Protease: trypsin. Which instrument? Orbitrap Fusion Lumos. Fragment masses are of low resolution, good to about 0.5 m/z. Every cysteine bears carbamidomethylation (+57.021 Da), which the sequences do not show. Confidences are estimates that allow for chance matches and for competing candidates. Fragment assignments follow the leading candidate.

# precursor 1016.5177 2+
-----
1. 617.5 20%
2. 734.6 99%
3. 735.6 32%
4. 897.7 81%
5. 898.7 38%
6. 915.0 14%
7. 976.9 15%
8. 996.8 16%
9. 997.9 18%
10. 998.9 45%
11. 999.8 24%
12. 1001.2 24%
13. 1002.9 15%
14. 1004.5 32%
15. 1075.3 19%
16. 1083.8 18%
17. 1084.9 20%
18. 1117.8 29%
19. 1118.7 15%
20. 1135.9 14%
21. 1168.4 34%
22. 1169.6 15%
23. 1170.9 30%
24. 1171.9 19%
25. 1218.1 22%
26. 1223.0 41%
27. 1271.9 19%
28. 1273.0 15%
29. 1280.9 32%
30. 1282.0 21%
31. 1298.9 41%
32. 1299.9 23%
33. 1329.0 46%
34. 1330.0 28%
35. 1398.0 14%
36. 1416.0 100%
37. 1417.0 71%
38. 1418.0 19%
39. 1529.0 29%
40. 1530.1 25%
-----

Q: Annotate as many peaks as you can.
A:
y6: 734.6
y7 +Y: 897.7
y8 +V: 996.8
y9 +S: 1083.8
y10 +S: 1170.9
y11 +T: 1271.9
y12 +G: 1329.0
y13 +S: 1416.0
y14 +I: 1529.0
b6: 617.5
b12: 1135.9
b13 +Y: 1298.9
b12-H2O: 1117.8
b13-H2O: 1280.9
y6 M+1: 735.6
y7 M+1: 898.7
b12-H2O M+1: 1118.7
y10 M+1: 1171.9
y11 M+1: 1273.0
b13-H2O M+1: 1282.0
b13 M+1: 1299.9
y12 M+1: 1330.0
y13 M+1: 1417.0
y14 M+1: 1530.1

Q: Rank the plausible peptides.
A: {"LGDAFISGTSSVYPFTELK": 0.99}

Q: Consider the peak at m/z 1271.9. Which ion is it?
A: m/z 1271.9 is labelled y11, which refers to the last 11 residues (TSSVYPFTELK), charge 1+.

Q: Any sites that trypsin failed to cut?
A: Missed cleavages: none.

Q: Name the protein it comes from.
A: etheroleic acid synthase (CYP74K2, D8S630), residues 464 to 482 (shared; other genes: 1).

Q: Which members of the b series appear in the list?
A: b6, b12 and b13.